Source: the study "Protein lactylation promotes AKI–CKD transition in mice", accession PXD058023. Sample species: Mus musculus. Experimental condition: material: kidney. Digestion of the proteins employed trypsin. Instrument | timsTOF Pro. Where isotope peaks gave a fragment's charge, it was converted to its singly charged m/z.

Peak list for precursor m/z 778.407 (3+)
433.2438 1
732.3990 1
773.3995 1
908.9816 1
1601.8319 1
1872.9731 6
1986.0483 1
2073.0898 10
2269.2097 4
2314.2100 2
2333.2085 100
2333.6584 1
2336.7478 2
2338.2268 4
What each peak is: 732.3990 (b6), 1601.8319 (y15), 1872.9731 (y17), 1986.0483 (y18), 2073.0898 (y19), 2333.2085 (parent)
Rank 1: LM(ox)SLGK(hib)AYGIESHVLSPAETK
Conf.: about even